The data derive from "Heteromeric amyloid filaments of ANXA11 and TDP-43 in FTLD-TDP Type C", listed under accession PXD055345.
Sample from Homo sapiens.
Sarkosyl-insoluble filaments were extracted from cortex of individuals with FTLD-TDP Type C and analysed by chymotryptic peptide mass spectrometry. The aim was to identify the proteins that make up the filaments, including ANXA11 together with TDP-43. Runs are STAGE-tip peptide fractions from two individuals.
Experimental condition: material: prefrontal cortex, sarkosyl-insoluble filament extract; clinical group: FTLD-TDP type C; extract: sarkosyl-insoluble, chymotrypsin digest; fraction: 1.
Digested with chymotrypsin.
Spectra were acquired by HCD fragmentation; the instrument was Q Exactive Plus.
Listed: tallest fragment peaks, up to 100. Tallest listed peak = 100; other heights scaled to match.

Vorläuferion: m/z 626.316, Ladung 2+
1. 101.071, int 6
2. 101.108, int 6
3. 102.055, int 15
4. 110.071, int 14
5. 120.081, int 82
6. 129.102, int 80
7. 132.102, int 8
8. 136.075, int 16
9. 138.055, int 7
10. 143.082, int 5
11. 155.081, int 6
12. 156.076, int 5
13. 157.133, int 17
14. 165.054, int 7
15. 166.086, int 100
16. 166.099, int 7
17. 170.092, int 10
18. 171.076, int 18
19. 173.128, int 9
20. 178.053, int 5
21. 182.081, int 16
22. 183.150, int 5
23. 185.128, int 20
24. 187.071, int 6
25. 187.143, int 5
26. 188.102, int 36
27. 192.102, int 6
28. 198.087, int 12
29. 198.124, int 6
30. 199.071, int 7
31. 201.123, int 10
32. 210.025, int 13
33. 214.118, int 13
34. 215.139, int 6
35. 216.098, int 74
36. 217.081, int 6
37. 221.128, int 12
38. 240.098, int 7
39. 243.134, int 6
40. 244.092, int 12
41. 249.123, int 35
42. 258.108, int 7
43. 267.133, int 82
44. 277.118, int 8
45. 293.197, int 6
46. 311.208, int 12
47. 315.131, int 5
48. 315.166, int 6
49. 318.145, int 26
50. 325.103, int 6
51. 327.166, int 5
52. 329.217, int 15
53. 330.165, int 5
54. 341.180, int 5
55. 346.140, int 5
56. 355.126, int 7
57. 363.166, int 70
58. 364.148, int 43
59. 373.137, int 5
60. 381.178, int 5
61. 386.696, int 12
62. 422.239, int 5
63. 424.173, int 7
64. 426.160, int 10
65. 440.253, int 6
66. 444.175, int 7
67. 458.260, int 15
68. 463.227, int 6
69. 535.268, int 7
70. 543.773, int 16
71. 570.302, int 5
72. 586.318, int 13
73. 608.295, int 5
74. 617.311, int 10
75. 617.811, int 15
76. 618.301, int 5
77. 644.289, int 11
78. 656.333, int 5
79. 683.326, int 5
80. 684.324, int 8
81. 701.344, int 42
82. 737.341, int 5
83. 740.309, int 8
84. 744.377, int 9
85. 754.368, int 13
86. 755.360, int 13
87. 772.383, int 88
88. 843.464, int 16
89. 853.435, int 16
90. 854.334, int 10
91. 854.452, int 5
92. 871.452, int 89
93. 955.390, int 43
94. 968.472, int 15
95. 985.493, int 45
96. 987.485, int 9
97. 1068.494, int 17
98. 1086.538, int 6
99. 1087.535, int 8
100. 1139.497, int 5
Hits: {"KSIEQDAVNTF": "99%"}
Elemental formula: C54H86N14O20
Calculated mass: 1250.6143 Da
Intensity explained: 67%
Bond coverage: 8 of 10
Precursor neutral mass: 1250.617 Da
Termini: one end was not made by the enzyme
Residues whose order the peaks leave open: K1-I3
Fragment annotation:
- 166.086: y1
- 267.133: y2
- 381.178: y3
- 329.217: b3
- 458.260: b4
- 586.318: b5
- 701.344: b6
- 772.383: b7
- 386.696: b7^2
- 871.452: b8
- 985.493: b9
- 1086.538: b10
- 543.773: b10^2
- 249.123: y2-H2O
- 363.166: y3-H2O
- 364.148: y3-NH3
- 198.124: b2-H2O
- 311.208: b3-H2O
- 440.253: b4-H2O
- 684.324: b6-NH3
- 754.368: b7-H2O
- 755.360: b7-NH3
- 853.435: b8-H2O
- 968.472: b9-NH3
- 101.108: a1
- 617.311: precursor-H2O^2
- 173.128: int. SI-CO
- 187.071: int. DA
- 188.102: int. NT-CO
- 198.087: int. NT-H2O
- 201.123: int. SI
- 214.118: int. VN
- 215.139: int. IE-CO
- 216.098: int. NT
- 240.098: int. EQ-H2O
- 243.134: int. IE
- 244.092: int. QD
- 258.108: int. EQ
- 315.131: int. QDA
- 315.166: int. VNT
- 330.165: int. SIE
- 355.126: int. EQD-H2O
- 373.137: int. EQD
- 444.175: int. EQDA
- 101.071: Q immonium
- 102.055: E immonium
- 120.081: F immonium
- 617.811: precursor-H2O^2+i